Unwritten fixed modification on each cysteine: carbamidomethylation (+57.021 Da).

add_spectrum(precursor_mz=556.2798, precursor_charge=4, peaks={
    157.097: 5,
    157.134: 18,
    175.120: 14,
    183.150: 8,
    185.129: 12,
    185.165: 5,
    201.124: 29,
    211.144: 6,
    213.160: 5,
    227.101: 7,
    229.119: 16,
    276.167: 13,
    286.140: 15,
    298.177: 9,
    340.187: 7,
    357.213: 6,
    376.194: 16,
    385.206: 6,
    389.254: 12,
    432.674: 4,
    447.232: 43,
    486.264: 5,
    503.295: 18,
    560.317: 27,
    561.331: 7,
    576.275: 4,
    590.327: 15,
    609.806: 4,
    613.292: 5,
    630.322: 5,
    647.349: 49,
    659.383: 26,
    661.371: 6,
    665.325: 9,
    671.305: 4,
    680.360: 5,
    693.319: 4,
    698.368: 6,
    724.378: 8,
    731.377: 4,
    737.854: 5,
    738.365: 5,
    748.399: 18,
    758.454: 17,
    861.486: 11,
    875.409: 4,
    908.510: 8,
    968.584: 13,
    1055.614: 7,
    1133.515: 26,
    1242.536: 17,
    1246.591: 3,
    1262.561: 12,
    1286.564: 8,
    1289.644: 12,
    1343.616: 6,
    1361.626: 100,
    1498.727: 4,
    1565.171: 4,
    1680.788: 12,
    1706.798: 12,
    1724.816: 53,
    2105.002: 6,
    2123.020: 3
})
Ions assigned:
157.097  internal GV
175.120  y1
183.150  internal LP-CO
185.165  internal VL-CO
201.124  a2
211.144  internal LP
213.160  internal VL
227.101  internal PE
229.119  b2
276.167  y2
286.140  b3
340.187  internal LPE
357.213  a4
385.206  b4
389.254  y3
486.264  y4-NH3
503.295  y4
590.327  y5
630.322  y6-NH3
647.349  y6
693.319  y14++
724.378  b7
731.377  y7-NH3
748.399  y7
861.486  y8
1286.564  y13
1343.616  b14-H2O
1361.626  b14
1498.727  y15
1706.798  y17-H2O
1724.816  y17
2105.002  y21-H2O
2123.020  y21
Potential peptides:
1. VEGVLPELVGGSADLTGSNLTR + a calcium ion in place of two protons (+37.947 Da) (site open) [probable, 90%]
Protein match: Transketolase (BJF96_g2608, A0A2J8FS45)
Protein positions: 369-390

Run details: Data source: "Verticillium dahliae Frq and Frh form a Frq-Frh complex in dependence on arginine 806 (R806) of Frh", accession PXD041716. Biological source: Verticillium dahliae JR2. The study tests whether the clock proteins Frq and Frh of the plant pathogenic fungus Verticillium dahliae form a complex, and whether this depends on arginine 806 of Frh. GFP pull-downs from strains expressing Frh-GFP or Frh(R806H)-GFP were compared with a wild-type control carrying free GFP, in three biological replicates. Conditions of this sample: strain: JR2; material: mycelium; medium: simulated xylem medium; time: 2 days; extract: GFP pull-down eluate. Enzyme: trypsin. These spectra were measured on Q Exactive HF. Processing: isotope clusters collapsed and converted to charge 1; other peaks left as measured.